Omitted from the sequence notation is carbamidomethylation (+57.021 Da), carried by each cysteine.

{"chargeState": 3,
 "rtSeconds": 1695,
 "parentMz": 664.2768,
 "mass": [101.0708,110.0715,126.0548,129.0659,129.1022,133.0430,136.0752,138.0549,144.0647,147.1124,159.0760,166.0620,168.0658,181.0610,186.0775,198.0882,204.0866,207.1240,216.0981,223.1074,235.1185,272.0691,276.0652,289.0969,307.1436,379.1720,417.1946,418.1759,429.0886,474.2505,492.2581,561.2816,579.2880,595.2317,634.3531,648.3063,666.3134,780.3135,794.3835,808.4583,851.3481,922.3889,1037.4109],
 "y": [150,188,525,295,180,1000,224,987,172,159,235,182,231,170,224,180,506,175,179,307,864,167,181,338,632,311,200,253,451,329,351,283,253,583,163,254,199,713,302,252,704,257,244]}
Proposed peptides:
1. PHGSISSQCDAAGQCQCK	99%
Precursor error: -0.3 ppm | Explained intensity: 66% | Backbone bonds with an ion: 13 of 17 | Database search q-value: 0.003 | Source protein: Basement membrane-specific heparan sulfate proteoglycan core protein (Hspg2, Q05793) | Protein positions: 1279-1296 | Order not shown by the fragments: P1-H2, G3-S4, G13-Q14, C15-Q16
Fragment annotation:
  101.0708 imm Q
  110.0715 imm H
  129.0659 internal AG
  129.1022 y1-H2O+
  133.0430 imm C(cam)
  147.1124 y1+
  198.0882 internal SQ-H2O
  207.1240 a2+
  216.0981 internal SQ
  235.1185 b2+
  276.0652 internal CD
  289.0969 internal QC
  307.1436 y2+
  379.1720 b4+
  418.1759 y3-NH3+
  474.2505 b5-H2O+
  492.2581 b5+
  561.2816 b6-H2O+
  579.2880 b6+
  595.2317 y4+
  648.3063 b7-H2O+
  666.3134 b7+
  780.3135 y6+
  794.3835 b8+
  851.3481 y7+
  922.3889 y8+
  1037.4109 y9+

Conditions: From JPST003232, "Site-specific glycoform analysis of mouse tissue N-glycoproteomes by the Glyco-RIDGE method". This one is from Mus musculus. The study maps site-specific N-glycoforms across six mouse tissues (kidney, liver, pancreas, spleen, stomach, testis) to compare glycan heterogeneity between tissues. It uses an MS1-based glycopeptide detection method (Glyco-RIDGE). Glycopeptides were desialylated and some were fractionated on reversed-phase (ODS) before LC-MS. Digestion: trypsin. The peptides were measured on LTQ Orbitrap Velos.